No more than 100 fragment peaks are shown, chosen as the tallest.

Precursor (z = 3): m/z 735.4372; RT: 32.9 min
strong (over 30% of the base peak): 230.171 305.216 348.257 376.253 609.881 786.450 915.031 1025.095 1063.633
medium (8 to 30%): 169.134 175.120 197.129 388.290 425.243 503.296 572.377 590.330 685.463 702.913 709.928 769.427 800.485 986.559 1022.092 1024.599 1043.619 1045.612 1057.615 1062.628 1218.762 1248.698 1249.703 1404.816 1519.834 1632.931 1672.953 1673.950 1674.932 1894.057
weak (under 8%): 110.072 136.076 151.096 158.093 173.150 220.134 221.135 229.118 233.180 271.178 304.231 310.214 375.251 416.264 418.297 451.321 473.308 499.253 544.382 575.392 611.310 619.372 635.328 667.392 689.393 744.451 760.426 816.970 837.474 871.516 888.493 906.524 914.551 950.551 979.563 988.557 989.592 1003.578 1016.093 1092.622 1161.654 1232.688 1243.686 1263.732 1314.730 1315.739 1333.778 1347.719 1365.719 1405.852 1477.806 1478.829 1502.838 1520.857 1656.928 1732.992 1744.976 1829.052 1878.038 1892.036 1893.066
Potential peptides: {"(+304.21)-APVIDADK(+304.21)PVSSQLR": "secure, 99%"}
Mods: a TMTpro tag on the N-terminus and a TMTpro tag on K8 | Elemental formula: C85[13C]14H168N22[15N]4O29 | Theoretical neutral mass: 2203.2822 Da | Precursor error: +3.4 ppm | Explained intensity: 61% | Cleavages seen: 13 of 14 | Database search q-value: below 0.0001 | Protein match: Cytoplasmic dynein 1 heavy chain 1 (Dync1h1, Q9JHU4) | Species: Mus musculus | Precursor neutral mass: 2203.290 Da | Order taken from the database: Q13-L14
Fragment matches: 158.093 is y1-NH3, 169.134 is int(PV-CO), 175.120 is y1, 197.129 is int(PV), 229.118 is int(ID), 271.178 is y2-NH3, 305.216 is cleaved tag, 310.214 is int(PVI), 348.257 is a1, 376.253 is b1, 416.264 is y3, 425.243 is int(PVID), 473.308 is b2, 499.253 is int(PVSSQ), 503.296 is y4, 544.382 is a3, 572.377 is b3, 590.330 is y5, 609.881 is y8++, 611.310 is int(PVIDAD), 619.372 is int(ADK(+304.21)), 667.392 is y9++, 685.463 is b4, 689.393 is y6, 702.913 is y10++, 709.928 is b8++, 760.426 is y11++, 769.427 is y7-NH3, 786.450 is y7, 800.485 is b5, 816.970 is y12++, 871.516 is b6, 906.524 is y14-NH3++, 915.031 is y14++, 950.551 is b13-NH3++, 986.559 is b7, 1218.762 is y8, 1333.778 is y9, 1404.816 is y10, 1502.838 is y11-NH3, 1519.834 is y11, 1632.931 is y12, 1829.052 is y14

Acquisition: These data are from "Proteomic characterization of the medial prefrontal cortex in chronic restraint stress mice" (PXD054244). Organism(s): Mus musculus. The sample: material: medial prefrontal cortex. The enzyme used for digestion was trypsin. Instrument: Orbitrap Fusion Lumos.